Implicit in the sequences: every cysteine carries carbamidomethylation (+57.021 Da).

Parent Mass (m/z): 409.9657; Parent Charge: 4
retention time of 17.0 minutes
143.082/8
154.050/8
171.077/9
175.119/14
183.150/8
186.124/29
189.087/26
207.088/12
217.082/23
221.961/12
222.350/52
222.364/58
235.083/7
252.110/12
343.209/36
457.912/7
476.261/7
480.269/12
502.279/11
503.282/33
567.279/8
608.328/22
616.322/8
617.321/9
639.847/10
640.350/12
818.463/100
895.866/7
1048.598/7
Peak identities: b2 (143.082), y1 (175.119), y3 (343.209), int. PIQH (476.261), y4 (480.269), y5 (608.328), y12++ (639.847), y12++ isotope (640.350), y7 (818.463)
ID: AASESSTGKPIQHPAR [0.90]
Mods: none
Calculated mass: 1635.8329 Da
Mass error: +0.5 ppm
Backbone bonds with an ion: 7 of 15
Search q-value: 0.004
Peptide ends: one end was not made by the enzyme
Residues the ladder does not order: S3-E4, S5-K9, P10-I11, P14-A15

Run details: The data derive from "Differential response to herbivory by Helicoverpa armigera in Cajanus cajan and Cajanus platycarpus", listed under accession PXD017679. Sample species: Cajanus cajan. The sample: material: leaf. Protein cleavage by trypsin. The experiment used Q Exactive HF as its mass spectrometer.